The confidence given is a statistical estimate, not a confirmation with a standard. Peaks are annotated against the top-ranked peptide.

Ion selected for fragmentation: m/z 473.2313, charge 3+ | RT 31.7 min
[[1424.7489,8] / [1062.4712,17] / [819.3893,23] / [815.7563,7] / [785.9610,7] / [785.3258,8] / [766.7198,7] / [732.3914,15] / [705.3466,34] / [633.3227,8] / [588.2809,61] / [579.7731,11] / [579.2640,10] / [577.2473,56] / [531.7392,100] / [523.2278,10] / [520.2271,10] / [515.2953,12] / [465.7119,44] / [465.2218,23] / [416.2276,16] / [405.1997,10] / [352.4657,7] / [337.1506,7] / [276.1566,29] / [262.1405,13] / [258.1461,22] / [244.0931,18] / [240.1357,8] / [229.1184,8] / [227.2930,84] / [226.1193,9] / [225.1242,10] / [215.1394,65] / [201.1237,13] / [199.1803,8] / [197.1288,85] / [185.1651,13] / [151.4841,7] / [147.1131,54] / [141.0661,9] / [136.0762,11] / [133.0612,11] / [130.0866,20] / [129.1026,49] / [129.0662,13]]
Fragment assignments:
  129.1026 y1-H2O
  130.0866 y1-NH3
  147.1131 y1
  201.1237 int LD-CO
  215.1394 a2
  225.1242 b2-H2O
  229.1184 int LD
  244.0931 int DQ
  258.1461 y2-H2O
  276.1566 y2
  405.1997 y3
  465.2218 y8-H2O++
  465.7119 y8-NH3++
  520.2271 y4
  523.2278 y9-NH3++
  531.7392 y9++
  577.2473 y5
  579.7731 y10-NH3++
  588.2809 y10++
  705.3466 y6
  819.3893 y7
  1062.4712 y9
Suggested sequence: ELLDQNKGDEEK
Certainty: firm
PTMs: none
Molecular formula: C58H96N16O25
Mass error: -0.8 ppm
Intensity explained: 64%
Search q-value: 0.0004
Measured neutral mass: 1416.672 Da
Residues the ladder does not order: E1-L2, D4-Q5

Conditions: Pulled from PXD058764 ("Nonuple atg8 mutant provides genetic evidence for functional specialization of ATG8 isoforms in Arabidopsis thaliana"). The biological material was derived from Arabidopsis thaliana. The sample: strain: Col-0; material: seedlings, 7-day-old; extract: streptavidin pull-down of biotinylated proteins, on-bead trypsin digest. The peptides come from proteins digested with trypsin. Recorded with HCD fragmentation (instrument: Orbitrap Exploris 480).